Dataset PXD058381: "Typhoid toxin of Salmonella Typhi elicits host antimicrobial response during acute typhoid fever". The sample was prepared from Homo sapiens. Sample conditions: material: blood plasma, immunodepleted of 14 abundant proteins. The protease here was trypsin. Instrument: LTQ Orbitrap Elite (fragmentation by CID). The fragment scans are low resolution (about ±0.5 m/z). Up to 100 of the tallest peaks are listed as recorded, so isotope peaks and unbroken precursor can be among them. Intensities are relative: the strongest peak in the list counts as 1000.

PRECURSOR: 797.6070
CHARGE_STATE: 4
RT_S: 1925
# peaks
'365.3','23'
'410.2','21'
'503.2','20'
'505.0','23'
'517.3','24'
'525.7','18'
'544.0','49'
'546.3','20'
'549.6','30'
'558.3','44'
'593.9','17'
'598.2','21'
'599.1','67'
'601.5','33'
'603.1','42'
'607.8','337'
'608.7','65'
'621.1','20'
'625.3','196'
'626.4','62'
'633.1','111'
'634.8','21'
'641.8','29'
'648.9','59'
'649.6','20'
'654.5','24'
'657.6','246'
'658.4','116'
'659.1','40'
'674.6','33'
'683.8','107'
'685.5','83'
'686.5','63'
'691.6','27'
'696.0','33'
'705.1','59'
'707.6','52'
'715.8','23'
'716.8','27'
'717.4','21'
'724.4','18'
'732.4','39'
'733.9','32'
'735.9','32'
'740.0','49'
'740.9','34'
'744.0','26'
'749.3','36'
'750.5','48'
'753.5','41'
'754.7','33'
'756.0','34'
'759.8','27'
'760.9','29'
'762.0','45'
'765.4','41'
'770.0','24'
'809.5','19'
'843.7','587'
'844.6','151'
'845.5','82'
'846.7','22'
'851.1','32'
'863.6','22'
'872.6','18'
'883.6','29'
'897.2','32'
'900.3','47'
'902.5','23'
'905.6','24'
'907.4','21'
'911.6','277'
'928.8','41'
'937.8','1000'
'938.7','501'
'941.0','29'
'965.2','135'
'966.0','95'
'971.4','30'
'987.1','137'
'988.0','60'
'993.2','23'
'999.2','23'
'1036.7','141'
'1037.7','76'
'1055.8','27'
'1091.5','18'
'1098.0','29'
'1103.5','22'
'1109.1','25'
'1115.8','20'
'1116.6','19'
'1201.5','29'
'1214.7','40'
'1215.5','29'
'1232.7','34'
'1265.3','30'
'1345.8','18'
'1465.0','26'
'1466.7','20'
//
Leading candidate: HPYTGPSC(cam)SQVVPVC(cam)RPNPC(cam)QN(deam)GATC(cam)SR
Match confidence: 0.40
Lower-ranked matches: HPYTGPSC(cam)SQVVPVC(cam)RPNPC(cam)QNGATC(cam)SR with an M+1 precursor (confidence 0.20); HPYTGPSC(cam)SQVVPVC(cam)RPN(deam)PC(cam)QNGATC(cam)SR (confidence 0.15); HPYTGPSC(cam)SQVVPVC(cam)RPNPC(cam)Q(deam)NGATC(cam)SR (confidence 0.10); none of these (confidence 0.15)
Neutral mass: 3186.399 Da
Peak annotations (best match): {"607.8": "b11²⁺", "625.3": "a6", "633.1": "y11²⁺ or y6-H2O", "657.6": "b12²⁺", "900.3": "b8", "937.8": "y16²⁺", "987.1": "b9 or y17²⁺", "1214.7": "b11", "1215.5": "b11 iso1"}